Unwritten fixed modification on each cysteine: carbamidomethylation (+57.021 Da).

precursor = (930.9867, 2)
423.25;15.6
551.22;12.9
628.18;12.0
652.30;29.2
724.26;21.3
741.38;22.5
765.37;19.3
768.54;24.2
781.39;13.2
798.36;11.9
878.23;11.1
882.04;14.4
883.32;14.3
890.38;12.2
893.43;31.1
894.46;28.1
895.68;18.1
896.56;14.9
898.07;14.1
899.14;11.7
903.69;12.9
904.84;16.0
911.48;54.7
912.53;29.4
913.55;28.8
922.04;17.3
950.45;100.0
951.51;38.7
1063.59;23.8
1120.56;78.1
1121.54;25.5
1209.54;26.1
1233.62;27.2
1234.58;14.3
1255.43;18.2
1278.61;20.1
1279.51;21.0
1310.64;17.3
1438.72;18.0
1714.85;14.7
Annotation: 423.25 -> y3 +FEK | 551.22 -> y4 +Q | 652.30 -> y5 +T | 765.37 -> y6 +L | 893.43 -> y7 +Q | 950.45 -> y8 +G | 1063.59 -> y9 +L | 1120.56 -> y10 +G | 1233.62 -> y11 +L | 628.18 -> b6 | 741.38 -> b7 +L | 798.36 -> b8 +G | 911.48 -> b9 +L | 1209.54 -> b12 +GQL | 1310.64 -> b13 +T | 1438.72 -> b14 +Q | 1714.85 -> b16 +FE | 724.26 -> b7-NH3 | 781.39 -> b8-NH3 | 922.04 -> precursor-H2O^2 | 912.53 -> b9 iso1 | 951.51 -> y8 iso1 | 1121.54 -> y10 iso1 | 1234.58 -> y11 iso1
ID: NGVEEVLGLGQLTQFEK
Reliability: very high
PTMs: none; Chemical formula: C82H133N21O28; Theoretical neutral mass: 1859.9629 Da; Precursor mass error: -2.2 ppm; Observed mass: 1859.959 Da; Order not shown by the fragments: N1-V6, F15-E16

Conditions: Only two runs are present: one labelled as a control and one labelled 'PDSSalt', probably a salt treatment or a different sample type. The proteins underwent trypsin digestion. Acquired with CID fragmentation. Fragments were measured at unit resolution, so match them within 0.5 m/z.